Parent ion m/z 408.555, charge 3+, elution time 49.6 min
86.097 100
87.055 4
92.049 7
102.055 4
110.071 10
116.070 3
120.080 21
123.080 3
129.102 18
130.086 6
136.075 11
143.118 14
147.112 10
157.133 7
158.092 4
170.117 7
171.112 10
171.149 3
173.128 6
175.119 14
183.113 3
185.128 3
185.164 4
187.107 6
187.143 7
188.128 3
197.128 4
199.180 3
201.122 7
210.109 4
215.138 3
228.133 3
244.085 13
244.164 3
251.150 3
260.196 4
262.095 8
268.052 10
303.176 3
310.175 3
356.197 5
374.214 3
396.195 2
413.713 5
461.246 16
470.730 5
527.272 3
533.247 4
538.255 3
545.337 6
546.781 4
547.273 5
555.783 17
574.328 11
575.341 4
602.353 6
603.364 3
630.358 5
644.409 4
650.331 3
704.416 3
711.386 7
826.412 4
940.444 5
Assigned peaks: 175.119 = y1 +R | 303.176 = y2 +Q | 374.214 = y3 +A | 461.246 = y4 +S | 574.328 = y5 +L | 711.386 = y6 +H | 356.197 = y6++ | 826.412 = y7 +D | 413.713 = y7++ | 470.730 = y8++ +N | 527.272 = y9++ +L | 555.783 = y10++ +G | 171.112 = b2 +LG | 158.092 = y1-NH3 | 546.781 = y10-H2O++ | 547.273 = y10-NH3++ | 143.118 = a2 | 173.128 = internal-LS-CO | 183.113 = internal-LS-H2O | 201.122 = internal-LS | 228.133 = internal-LN | 251.150 = internal-HL | 86.097 = imm. L/I | 87.055 = imm. N | 110.071 = imm. H
Match: LGLNDHLSAQR 99%
Modifications: none | Molecular formula: C51H86N18O17 | Theoretical neutral mass: 1222.6418 Da | Residues the ladder does not order: none

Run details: Experimental condition: organism: bacterioplankton community (unclassified bacteria); material: seawater, 0.2-3 µm filter fraction (free-living bacteria); setting: coastal North Sea, 1 m depth, spring phytoplankton bloom; time: sampling day 7; time of day: 9 pm (late); fraction: gel slice 19. Enzyme used for proteolysis: trypsin. Peptides were fragmented with HCD and the spectra were recorded on Q Exactive.